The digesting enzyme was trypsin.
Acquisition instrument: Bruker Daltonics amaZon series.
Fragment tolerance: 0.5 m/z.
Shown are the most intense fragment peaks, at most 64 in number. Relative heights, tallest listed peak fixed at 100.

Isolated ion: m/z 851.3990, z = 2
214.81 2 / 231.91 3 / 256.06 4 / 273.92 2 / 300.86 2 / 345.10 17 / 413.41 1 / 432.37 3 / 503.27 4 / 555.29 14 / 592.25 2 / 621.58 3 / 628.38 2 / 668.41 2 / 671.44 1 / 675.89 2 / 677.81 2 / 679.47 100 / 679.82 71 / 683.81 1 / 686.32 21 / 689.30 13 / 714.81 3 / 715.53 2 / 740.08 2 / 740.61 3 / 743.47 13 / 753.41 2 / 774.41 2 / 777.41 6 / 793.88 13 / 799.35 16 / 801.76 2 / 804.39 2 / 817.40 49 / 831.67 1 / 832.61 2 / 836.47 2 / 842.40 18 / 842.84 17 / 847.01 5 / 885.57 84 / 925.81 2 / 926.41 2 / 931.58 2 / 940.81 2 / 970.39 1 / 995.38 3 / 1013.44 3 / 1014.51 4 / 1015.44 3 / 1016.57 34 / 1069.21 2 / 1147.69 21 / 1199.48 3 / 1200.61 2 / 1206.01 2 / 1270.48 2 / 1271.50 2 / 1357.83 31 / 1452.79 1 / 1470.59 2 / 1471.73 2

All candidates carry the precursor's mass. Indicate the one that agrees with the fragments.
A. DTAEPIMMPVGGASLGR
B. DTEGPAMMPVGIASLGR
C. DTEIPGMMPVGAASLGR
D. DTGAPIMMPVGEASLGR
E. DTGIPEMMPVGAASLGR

It's D: DTGAPIMMPVGEASLGR. Ion matches (b and y): 10 for A, 10 for B, 10 for C, 21 for D and 12 for E.

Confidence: 99%
Peaks accounted for: 231.91 y2, 256.06 b3-H2O, 345.10 b4 or y3, 432.37 y4, 503.27 y5, 555.29 b6, 668.41 b7-H2O, 679.47 y13++, 686.32 b7, 689.30 y7, 714.81 y14++, 743.47 y15++, 793.88 y16++, 799.35 b8-H2O, 817.40 b8, 842.40 p-H2O++, 885.57 y9, 995.38 b10-H2O, 1013.44 b10, 1016.57 y10, 1147.69 y11, 1199.48 b12, 1200.61 b12 M+1, 1270.48 b13, 1271.50 b13 M+1, 1357.83 y13, 1470.59 b15, 1471.73 b15 M+1